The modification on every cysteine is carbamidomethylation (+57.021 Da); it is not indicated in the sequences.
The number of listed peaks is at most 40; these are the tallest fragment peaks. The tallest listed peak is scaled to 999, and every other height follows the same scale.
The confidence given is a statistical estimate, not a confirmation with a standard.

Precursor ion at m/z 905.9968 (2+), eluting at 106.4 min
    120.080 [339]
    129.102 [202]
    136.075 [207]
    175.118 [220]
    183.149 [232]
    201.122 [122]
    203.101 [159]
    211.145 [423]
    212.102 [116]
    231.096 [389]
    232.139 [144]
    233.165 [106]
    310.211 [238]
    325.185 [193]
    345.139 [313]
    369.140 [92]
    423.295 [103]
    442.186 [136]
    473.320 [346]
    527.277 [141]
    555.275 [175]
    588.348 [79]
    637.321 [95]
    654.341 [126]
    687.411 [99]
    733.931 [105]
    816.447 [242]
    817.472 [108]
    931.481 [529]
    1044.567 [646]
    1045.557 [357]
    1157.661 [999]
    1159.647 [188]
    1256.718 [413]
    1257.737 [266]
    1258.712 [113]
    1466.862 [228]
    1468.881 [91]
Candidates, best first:
1. TENPLVLIDEVDKIGR (prob. 99%)
Modified residues: none
Elemental formula: C79H135N21O27
Theoretical neutral mass: 1809.9836 Da
Error: -2.5 ppm
Matched intensity: 76%
Bond coverage: 13 of 15
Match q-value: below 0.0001
Source protein: Lon protease homolog, mitochondrial (Lonp1, Q924S5)
Position in protein: 572-587
Neutral mass: 1809.979 Da
Residues the ladder does not order: T1-E2, K13-I14
Identified fragments:
175.12: y1+
183.15: int. PL-CO
203.10: a2+
211.15: int. PL
212.10: int. NP
231.10: b2+
232.14: y2+
310.21: int. PLV
325.19: int. NPL
345.14: b3+
423.30: int. PLVL
442.19: b4+
473.32: y4+
527.28: a5+
555.28: b5+
588.35: y5+
637.32: b6-NH3+
654.34: b6+
687.41: y6+
733.93: y13++
816.45: y7+
931.48: y8+
1044.57: y9+
1157.66: y10+
1256.72: y11+
1466.86: y13+

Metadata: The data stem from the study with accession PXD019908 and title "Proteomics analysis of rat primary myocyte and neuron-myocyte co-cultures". Sample species: Rattus norvegicus. Digested with trypsin. Instrument = Q Exactive.